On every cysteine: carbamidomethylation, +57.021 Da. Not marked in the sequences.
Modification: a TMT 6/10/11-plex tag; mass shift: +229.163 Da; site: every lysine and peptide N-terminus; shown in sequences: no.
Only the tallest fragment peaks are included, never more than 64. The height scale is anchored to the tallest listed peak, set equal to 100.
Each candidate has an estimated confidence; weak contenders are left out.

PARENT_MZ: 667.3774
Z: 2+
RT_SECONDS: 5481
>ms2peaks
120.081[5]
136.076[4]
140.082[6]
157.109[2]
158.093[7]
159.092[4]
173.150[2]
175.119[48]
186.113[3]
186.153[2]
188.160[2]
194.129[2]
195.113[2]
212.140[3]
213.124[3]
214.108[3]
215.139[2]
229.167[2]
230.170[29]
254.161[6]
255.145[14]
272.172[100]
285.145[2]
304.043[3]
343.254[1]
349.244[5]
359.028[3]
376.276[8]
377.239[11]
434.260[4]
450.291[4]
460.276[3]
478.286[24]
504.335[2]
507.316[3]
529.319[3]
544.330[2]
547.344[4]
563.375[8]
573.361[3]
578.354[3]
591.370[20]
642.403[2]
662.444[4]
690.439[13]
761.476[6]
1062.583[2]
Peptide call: FTLVAWDPR, 99%
Mods: only the fixed ones | Molecular formula: C61[13C]4H97N14[15N]O15 | Share of listed intensity explained: 82% | Cleavages seen: 7 of 8 | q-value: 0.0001 | Protein: Serine hydrolase BPHL (Bphl, Q8R164) | Taxon: Mus musculus | Stretches of unproven order: W6-D7
Assignments:
120.081  imm F
157.109  y(1)-H2O
158.093  y(1)-NH3
159.092  imm W
175.119  y(1)
215.139  int TL
230.170  tag ion
254.161  y(2)-H2O
255.145  y(2)-NH3
272.172  y(2)
349.244  a(1)
377.239  b(1)
450.291  a(2)
460.276  b(2)-H2O
478.286  b(2)
563.375  a(3)
573.361  b(3)-H2O
591.370  b(3)
662.444  a(4)
690.439  b(4)
761.476  b(5)
1062.583  b(7)

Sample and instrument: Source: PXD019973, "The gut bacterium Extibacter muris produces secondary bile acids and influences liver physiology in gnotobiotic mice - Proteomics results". The sample is from Mus musculus. Sample conditions: material: liver. The peptides result from digestion with trypsin. Acquisition instrument: Q Exactive HF.